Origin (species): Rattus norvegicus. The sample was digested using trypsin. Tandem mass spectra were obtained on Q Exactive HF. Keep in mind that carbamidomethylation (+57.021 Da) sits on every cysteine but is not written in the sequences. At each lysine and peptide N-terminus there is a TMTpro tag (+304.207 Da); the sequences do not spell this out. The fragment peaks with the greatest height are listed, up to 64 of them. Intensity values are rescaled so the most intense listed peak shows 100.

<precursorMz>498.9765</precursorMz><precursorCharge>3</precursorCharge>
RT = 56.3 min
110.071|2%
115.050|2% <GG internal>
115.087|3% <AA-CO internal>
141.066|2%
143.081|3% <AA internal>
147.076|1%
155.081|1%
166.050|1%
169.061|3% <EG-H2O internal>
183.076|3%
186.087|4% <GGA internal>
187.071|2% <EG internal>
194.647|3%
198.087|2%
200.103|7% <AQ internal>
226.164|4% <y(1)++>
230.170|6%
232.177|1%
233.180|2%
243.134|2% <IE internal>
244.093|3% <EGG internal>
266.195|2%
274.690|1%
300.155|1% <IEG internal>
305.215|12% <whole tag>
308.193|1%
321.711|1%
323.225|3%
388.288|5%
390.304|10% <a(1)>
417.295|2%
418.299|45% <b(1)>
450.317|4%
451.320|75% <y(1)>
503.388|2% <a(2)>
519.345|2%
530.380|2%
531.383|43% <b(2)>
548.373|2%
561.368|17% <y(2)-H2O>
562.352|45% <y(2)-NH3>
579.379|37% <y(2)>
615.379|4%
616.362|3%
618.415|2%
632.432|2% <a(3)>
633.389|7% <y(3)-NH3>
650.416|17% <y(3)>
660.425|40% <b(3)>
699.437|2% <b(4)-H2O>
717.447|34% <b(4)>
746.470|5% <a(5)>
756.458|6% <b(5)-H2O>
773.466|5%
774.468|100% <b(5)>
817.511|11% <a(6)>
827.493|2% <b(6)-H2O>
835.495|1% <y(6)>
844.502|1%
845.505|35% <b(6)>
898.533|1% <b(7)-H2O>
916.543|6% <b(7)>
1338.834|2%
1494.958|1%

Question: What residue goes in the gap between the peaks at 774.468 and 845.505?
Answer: Subtraction gives 71.037, which matches the residue mass of alanine (A) (71.037).

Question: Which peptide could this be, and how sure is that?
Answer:
1) IIEGGAAQK: high

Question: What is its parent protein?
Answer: Disks large homolog 3 (Dlg3, Q62936), residues 278 to 286.

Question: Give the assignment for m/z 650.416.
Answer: Identity of m/z 650.416: y(3) - the last 3 residues (AQK), charge 1+.